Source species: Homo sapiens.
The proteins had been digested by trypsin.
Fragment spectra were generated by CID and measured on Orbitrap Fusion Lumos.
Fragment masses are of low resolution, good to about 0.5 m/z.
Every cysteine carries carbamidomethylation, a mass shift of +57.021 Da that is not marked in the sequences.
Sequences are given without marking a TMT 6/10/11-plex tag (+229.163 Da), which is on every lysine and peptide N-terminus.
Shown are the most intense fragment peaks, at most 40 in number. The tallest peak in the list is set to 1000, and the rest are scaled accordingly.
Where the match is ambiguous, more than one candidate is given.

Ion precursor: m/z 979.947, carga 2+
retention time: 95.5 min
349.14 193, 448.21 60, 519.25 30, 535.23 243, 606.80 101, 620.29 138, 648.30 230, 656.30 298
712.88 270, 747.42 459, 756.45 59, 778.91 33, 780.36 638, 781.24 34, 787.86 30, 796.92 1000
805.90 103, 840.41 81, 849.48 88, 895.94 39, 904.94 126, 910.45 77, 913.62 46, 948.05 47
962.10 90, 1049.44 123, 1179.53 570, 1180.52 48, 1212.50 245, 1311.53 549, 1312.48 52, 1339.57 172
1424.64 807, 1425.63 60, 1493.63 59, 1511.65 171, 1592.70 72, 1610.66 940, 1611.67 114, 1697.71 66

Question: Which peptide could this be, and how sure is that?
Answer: DSSTCPGDYVLSVSEN
Confidence: high

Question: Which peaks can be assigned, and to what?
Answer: 349.14 y3, 448.21 y4, 519.25 b3, 535.23 y5, 620.29 b4, 648.30 y6, 747.42 y7, 780.36 b5, 781.24 b5 isotope, 849.48 a6, 910.45 y8, 1049.44 b8, 1179.53 y11, 1180.52 y11 isotope, 1212.50 b9, 1311.53 b10, 1312.48 b10 isotope, 1339.57 y12, 1424.64 b11, 1425.63 b11 isotope, 1493.63 b12-18, 1511.65 b12, 1592.70 b13-18, 1610.66 b13, 1611.67 b13 isotope, 1697.71 b14

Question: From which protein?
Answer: Crk-like protein (CRKL, P46109), residues 40 to 55.

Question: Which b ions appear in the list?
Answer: b3, b4, b5, b8, b9, b10, b11, b12, b13 and b14.